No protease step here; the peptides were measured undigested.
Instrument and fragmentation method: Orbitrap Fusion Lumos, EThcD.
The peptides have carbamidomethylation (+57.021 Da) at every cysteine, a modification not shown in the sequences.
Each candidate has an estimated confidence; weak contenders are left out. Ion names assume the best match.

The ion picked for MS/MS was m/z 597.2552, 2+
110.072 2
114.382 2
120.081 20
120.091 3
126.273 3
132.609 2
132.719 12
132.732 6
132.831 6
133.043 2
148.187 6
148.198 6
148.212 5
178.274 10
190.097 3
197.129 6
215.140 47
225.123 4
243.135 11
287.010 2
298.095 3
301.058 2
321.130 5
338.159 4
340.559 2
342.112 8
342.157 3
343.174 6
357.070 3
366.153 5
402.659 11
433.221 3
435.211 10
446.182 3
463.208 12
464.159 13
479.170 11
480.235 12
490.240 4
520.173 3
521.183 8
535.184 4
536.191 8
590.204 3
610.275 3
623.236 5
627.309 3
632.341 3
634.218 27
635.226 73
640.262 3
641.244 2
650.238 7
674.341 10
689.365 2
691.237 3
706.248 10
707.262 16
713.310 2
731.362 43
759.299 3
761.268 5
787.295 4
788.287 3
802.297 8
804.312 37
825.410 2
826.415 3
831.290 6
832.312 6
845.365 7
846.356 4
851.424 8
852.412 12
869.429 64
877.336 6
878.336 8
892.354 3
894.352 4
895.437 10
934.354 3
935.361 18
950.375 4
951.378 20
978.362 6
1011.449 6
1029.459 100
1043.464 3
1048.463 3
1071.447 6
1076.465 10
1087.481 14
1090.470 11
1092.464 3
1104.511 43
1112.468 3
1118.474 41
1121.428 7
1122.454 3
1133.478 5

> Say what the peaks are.
110.072 is imm(H); 120.081 is imm(F); 133.043 is imm(C(cam)); 215.140 is a2; 225.123 is b2-H2O; 243.135 is b2; 298.095 is HC internal; 342.112 is y2; 366.153 is GNGH internal; 402.659 is y7^2; 435.211 is c8^2; 463.208 is PGNGH internal; 464.159 is z3+H; 479.170 is y3; 520.173 is z4; 521.183 is z4+H; 536.191 is y4; 623.236 is PGNGHC internal; 634.218 is z5; 635.226 is z5+H; 650.238 is y5; 674.341 is c6-H; 691.237 is z6; 707.262 is y6; 731.362 is c7-H; 787.295 is y7-NH3; 788.287 is z7; 804.312 is y7; 852.412 is b8; 869.429 is c8; 934.354 is y8-NH3; 935.361 is z8; 951.378 is y8; 1029.459 is c9; 1048.463 is z9

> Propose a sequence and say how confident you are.
EIFPGNGHCY
Est. probability: 99%

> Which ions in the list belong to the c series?
c8 and c9.

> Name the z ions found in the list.
z4, z5, z6, z7, z8 and z9.